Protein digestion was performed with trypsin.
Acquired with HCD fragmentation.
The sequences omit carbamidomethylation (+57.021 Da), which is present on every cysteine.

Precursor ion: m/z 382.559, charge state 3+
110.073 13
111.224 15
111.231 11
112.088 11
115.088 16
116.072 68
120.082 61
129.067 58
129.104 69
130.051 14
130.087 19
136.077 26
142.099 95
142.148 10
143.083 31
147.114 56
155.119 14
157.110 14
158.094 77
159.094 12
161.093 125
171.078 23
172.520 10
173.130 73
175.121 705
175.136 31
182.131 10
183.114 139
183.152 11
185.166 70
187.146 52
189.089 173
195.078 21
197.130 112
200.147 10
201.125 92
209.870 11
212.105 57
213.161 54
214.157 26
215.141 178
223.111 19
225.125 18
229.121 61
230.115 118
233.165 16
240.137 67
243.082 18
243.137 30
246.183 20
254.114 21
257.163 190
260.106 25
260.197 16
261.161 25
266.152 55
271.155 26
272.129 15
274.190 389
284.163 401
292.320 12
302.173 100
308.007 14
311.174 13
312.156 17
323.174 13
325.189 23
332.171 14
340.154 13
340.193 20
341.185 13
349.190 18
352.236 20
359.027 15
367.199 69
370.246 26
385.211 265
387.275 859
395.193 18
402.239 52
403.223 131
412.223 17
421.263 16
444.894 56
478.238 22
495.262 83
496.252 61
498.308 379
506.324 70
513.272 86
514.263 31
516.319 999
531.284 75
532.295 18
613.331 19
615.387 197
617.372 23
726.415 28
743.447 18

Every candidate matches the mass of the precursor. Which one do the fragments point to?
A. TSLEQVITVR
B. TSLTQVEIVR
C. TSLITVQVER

TSLTQVEIVR, labeled B.

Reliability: confident, 99%
Fragment matches:
175.121: y1
274.190: y2
387.275: y3
516.319: y4
615.387: y5
743.447: y6
189.089: b2
302.173: b3
403.223: b4
531.284: b5
157.110: y1-H2O
158.094: y1-NH3
257.163: y2-NH3
370.246: y3-NH3
498.308: y4-H2O
726.415: y6-NH3
171.078: b2-H2O
284.163: b3-H2O
385.211: b4-H2O
513.272: b5-H2O
613.331: b6-NH3
161.093: a2
173.130: int(SL-CO)
183.114: int(SL-H2O)
185.166: int(IV-CO)
187.146: int(LT-CO)
197.130: int(LT-H2O)
201.125: int(SL)
212.105: int(TQ-H2O)
213.161: int(IV)
215.141: int(LT)
225.125: int(EI-H2O)
229.121: int(VE)
230.115: int(TQ)
243.137: int(EI)
112.088: imm(R-NH3)